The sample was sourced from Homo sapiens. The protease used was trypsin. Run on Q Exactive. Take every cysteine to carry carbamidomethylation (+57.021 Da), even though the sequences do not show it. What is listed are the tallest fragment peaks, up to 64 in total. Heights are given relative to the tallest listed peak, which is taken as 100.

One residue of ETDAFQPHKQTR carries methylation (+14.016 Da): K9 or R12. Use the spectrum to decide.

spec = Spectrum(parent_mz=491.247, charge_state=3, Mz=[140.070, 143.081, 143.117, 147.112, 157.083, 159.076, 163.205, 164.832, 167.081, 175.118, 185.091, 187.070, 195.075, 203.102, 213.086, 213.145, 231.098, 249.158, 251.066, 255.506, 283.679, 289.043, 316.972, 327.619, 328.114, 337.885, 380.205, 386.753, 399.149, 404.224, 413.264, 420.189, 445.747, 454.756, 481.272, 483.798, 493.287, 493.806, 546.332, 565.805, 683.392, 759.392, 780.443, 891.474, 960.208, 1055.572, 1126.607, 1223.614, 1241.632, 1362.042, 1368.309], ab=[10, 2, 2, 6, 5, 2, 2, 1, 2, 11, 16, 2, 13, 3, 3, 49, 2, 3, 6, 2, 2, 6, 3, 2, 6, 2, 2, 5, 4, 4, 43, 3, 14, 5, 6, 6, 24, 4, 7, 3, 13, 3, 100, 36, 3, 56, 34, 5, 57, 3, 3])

ion(s): y(1) at 175.118 and y(3) at 404.224 | fits: K9 | does not fit: R12. Site: K9. Peptide: ETDAFQPHK(me)QTR.

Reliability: 0.90
Fragment annotation: y(6) = 780.443; y(10) = 1241.632; y(8) = 1055.572; y(7)-NH3 = 891.474; y(9) = 1126.607; y(7)-H2O++ = 445.747; y(5) = 683.392; y(1) = 175.118; y(4) = 546.332; b(3)-H2O = 328.114; y(10)-H2O = 1223.614; y(7)++ = 454.756; b(4)-H2O = 399.149; y(3) = 404.224; a(2) = 203.102; b(2)-H2O = 213.086; int. DA-CO = 159.076; int. DA = 187.070; b(2) = 231.098